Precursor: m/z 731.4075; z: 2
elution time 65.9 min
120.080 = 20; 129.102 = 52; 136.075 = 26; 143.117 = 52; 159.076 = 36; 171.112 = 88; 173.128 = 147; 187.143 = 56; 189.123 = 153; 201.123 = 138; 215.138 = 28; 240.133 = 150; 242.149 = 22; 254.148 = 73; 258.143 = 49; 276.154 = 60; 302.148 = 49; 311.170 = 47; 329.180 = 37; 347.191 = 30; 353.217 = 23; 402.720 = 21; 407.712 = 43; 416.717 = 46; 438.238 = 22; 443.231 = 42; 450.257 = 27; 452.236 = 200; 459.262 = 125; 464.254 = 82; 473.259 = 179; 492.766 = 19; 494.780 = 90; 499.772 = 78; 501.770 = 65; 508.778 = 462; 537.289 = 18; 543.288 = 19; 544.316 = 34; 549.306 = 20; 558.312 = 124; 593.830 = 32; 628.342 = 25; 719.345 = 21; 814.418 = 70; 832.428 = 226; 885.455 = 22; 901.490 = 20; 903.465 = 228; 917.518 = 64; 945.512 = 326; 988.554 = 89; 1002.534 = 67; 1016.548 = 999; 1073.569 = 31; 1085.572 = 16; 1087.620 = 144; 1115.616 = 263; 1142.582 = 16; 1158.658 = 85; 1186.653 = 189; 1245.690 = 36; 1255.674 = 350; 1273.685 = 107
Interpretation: IGGPRSYTIAVASLG - 99%
Modifications: none | Molecular formula: C65H108N18O20 | Precursor error: +1.2 ppm | Matched intensity: 75% | Backbone bonds with an ion: 7 of 14 | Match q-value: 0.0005 | Species: Homo sapiens | Stretches of unproven order: I1-G2, G3-T8, L14-G15
Fragment matches: 1016.548 b_10, 508.778 b_10++, 1255.674 b_13-H2O, 945.512 b_9, 1115.616 b_11, 832.428 b_8, 1186.653 b_12, 473.259 b_9++, 189.123 y_2, 173.128 internal SL-CO, 1087.620 a_11, 201.123 internal SL, 558.312 b_11++, 1273.685 b_13, 988.554 a_10, 171.112 b_2, 1158.658 a_12, 499.772 b_10-H2O++, 814.418 b_8-H2O, 917.518 a_9, 276.154 y_3, 187.143 internal TI-CO, 143.117 a_2, 258.143 y_3-H2O, 416.717 b_8++, 407.712 b_8-H2O++, 329.180 y_4-H2O, 159.076 internal AS, 1245.690 a_13, 593.830 b_12++, 347.191 y_4, 215.138 internal TI, 136.075 immonium Y, 628.342 b_13-H2O++, 242.149 internal AVA, 549.306 b_11-H2O++

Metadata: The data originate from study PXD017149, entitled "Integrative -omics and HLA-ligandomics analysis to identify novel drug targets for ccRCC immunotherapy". This sample is of Homo sapiens origin. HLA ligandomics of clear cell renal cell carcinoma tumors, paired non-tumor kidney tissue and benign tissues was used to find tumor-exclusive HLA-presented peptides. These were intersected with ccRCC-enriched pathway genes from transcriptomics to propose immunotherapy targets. The sample: material: tumor tissue; clinical group: clear cell renal cell carcinoma; extract: HLA class II peptides (Tü39 and L243 immunoprecipitation). Prep note: protease digestion skipped. Acquired on LTQ Orbitrap with HCD.